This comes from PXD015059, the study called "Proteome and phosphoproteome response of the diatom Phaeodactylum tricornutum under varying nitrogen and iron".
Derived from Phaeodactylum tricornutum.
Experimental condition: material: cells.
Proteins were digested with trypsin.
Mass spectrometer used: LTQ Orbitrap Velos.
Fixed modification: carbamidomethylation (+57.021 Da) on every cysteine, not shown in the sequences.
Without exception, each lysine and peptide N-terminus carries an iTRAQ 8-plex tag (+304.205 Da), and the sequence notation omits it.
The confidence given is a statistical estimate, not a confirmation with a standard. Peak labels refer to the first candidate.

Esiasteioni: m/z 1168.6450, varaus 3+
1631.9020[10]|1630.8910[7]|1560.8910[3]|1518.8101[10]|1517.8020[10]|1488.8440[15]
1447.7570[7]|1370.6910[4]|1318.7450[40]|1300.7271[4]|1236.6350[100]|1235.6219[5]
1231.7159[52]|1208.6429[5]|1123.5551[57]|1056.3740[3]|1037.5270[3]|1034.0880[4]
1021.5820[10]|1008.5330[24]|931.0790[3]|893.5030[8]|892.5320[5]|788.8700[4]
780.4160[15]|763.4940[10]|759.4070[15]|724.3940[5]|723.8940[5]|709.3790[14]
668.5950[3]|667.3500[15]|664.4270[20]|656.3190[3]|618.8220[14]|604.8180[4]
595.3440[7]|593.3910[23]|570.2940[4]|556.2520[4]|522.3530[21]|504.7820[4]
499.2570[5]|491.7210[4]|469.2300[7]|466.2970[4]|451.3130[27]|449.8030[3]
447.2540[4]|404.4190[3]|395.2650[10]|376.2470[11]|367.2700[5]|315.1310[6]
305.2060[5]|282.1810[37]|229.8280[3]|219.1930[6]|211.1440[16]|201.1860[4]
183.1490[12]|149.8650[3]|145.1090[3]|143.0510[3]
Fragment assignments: 183.1490 = internal IP-CO, 211.1440 = internal IP, 282.1810 = internal PLA, 315.1310 = internal AEN, 376.2470 = b1, 395.2650 = internal IPLA, 451.3130 = y1, 466.2970 = internal PLALA, 469.2300 = internal PIEE, 522.3530 = y2, 593.3910 = y3, 595.3440 = internal PLALAE, 664.4270 = y4, 709.3790 = b4, 763.4940 = y5, 780.4160 = b5, 892.5320 = y6, 893.5030 = b6, 1008.5330 = b7, 1021.5820 = y7, 1123.5551 = b8, 1208.6429 = a9, 1231.7159 = y9, 1236.6350 = b9, 1300.7271 = y10-H2O, 1318.7450 = y10, 1488.8440 = y12, 1517.8020 = b12, 1518.8101 = b12 M+1, 1630.8910 = b13, 1631.9020 = b13 M+1
Proposed sequence: AFADALDDIPLALAENAGLSPIEEVAAAK 99%
Mods: only the fixed ones; Elemental formula: C143[13C]14H255N37[15N]2O50; Calculated monoisotopic mass: 3502.9020 Da; Bonds covered: 19 of 28; Species: Phaeodactylum tricornutum; Measured neutral mass: 3502.913 Da; Stretches of unproven order: F2-D4, P10-A12, A14-A17, G18-L19, P21-I22